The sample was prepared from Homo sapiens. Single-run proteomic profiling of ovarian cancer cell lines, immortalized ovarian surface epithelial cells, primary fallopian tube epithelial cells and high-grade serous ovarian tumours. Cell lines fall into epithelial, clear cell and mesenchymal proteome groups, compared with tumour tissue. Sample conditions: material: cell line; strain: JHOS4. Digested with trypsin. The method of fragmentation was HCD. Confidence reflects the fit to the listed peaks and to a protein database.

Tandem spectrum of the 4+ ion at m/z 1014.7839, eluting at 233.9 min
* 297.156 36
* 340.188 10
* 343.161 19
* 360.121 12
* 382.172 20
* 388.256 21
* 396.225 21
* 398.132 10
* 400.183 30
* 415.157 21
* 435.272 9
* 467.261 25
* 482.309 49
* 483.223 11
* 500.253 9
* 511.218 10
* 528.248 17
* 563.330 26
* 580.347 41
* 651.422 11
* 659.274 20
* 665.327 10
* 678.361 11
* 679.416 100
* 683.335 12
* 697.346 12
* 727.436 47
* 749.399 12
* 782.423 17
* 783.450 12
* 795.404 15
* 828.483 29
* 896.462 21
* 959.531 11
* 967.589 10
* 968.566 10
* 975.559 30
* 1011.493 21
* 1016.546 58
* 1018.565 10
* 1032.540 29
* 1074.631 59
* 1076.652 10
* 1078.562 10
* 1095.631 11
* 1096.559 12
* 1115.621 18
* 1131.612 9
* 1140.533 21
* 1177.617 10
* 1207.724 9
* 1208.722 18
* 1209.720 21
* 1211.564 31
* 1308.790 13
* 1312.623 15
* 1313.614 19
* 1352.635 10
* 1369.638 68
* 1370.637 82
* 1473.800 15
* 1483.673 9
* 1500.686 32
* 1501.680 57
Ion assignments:
b3 297.156
int. PEI 340.188
int. PM[Oxidation]D 360.121
y3 388.256
int. VPQA 396.225
int. PSSQ 400.183
b5 467.261
b6 580.347
a7 651.422
int. PM[Oxidation]DLGE 659.274
b7 679.416
y6 727.436
y7 828.483
y8 959.531
b10 975.559
y9 1016.546
b11 1074.631
y10 1115.621
b15 1473.800
Best hit: PQAGLIVPQAVPSSQPSVVGAGEPM[Oxidation]DLGELVGMTPEIIQK
P(correct): 85%
Close rivals: something else - 15%
Formula: C178H295N45O58S2
Calculated mass: 4055.0959 Da
Bonds covered: 13 of 39
Precursor neutral mass: 4055.106 Da
Residues the ladder does not order: P1-A3, G4-L5, P8-A10, P12-Q15, P16-L30, P35-I37, I38-K40
Likely interfering peptide: GQNDLMGTAEDFADQFLR (2+, m/z 1014.46): b4 415.157, y3 435.272, y4 563.330, y5 678.361, y6 749.399, y7 896.462, y8 1011.493, y9 1140.533, y10 1211.564, y11 1312.623, y12 1369.638, y13 1500.686